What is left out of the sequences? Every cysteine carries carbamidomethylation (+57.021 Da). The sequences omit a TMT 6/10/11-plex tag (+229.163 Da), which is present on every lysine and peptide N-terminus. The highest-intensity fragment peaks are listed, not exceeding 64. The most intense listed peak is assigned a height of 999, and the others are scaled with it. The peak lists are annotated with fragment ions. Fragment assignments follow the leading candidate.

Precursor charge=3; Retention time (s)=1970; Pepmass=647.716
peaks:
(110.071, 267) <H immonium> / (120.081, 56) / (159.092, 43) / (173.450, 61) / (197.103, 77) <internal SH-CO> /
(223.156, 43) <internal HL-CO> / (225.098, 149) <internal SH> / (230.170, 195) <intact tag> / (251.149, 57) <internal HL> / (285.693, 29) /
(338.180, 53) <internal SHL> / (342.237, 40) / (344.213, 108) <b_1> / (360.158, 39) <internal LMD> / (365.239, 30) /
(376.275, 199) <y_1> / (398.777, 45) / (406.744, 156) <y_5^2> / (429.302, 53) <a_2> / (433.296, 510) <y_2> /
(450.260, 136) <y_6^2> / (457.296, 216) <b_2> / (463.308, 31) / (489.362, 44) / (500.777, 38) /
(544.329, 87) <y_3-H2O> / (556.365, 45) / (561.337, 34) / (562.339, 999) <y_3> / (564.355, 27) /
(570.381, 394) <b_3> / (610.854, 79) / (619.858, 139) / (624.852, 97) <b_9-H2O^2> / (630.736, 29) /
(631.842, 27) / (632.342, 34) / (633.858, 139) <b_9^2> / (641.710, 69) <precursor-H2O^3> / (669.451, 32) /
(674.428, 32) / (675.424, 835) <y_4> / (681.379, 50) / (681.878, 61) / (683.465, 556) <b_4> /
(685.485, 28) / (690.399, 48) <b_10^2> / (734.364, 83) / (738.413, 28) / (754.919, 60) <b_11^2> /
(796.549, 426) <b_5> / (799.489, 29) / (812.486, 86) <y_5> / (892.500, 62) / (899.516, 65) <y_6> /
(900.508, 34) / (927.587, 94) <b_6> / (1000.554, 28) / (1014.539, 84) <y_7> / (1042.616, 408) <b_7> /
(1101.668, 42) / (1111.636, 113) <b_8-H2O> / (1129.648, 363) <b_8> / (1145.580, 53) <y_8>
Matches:
1. NIILLMDSHLEGK (confidence 90%)
PTMs: only the fixed ones | Calculated monoisotopic mass: 1940.1171 Da | Measured neutral mass: 1940.126 Da

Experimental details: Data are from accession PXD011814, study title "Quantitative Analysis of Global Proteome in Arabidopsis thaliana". Origin (species): Arabidopsis thaliana. Conditions of this sample: material: seedling. Proteins were cut into peptides with trypsin. Fragmentation by HCD; spectra measured on Q Exactive.